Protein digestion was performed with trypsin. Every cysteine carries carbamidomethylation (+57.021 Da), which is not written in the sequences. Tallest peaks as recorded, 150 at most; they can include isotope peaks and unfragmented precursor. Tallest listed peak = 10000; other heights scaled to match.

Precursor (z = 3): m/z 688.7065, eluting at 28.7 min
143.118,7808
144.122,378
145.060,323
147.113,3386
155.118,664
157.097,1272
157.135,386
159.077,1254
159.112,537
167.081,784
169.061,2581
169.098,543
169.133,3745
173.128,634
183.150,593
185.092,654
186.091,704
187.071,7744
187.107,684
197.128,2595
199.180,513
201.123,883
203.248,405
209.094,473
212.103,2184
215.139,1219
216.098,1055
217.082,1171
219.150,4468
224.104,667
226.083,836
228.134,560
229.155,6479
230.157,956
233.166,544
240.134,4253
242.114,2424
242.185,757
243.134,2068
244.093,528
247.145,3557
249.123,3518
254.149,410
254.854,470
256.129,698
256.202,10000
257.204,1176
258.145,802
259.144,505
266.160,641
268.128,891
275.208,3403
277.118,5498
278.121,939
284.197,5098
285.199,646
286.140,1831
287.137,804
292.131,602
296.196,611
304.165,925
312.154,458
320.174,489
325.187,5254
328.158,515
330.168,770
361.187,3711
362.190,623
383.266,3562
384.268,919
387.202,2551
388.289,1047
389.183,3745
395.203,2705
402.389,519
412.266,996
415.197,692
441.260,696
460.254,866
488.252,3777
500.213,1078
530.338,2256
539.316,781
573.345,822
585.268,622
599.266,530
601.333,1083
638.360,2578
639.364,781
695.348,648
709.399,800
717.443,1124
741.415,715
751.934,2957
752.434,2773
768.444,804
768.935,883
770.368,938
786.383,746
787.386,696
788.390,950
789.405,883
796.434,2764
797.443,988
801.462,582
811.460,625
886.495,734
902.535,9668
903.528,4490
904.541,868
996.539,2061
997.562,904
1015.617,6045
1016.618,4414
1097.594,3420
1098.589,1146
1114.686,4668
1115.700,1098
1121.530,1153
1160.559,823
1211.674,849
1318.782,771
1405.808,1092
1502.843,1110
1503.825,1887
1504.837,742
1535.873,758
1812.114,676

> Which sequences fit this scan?
EGVFEPSGFVLGQSELLKK
Confidence in the match: 99%

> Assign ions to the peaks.
y1 147.11, a2 159.08, b2-H2O 169.06, b2 187.07, PSG-H2O internal 224.10, PSG internal 242.11, a3 258.15, b3-H2O 268.13, y2 275.21, b3 286.14, SGF internal 292.13, GVF internal 304.17, SEL-H2O internal 312.15, SEL internal 330.17, y3 388.29, PSGF internal 389.18, b4-H2O 415.20, PSGFV internal 488.25, PSGFVL internal 601.33, y6 717.44, y14++ 751.93, y14++ isotope 752.43, y8 902.54, y9 1015.62, y9 isotope 1016.62, y10 1114.69, y12 1318.78, y13 1405.81, y14 1502.84

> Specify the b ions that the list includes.
b2 and b3.

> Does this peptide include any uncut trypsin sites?
Number missed: 1, directly after K18.

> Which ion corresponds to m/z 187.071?
Peak at m/z 187.071, assigned b2: the first 2 residues (EG), charge 1+.

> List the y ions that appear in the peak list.
y1, y2, y3, y6, y8, y9, y10, y12, y13 and y14.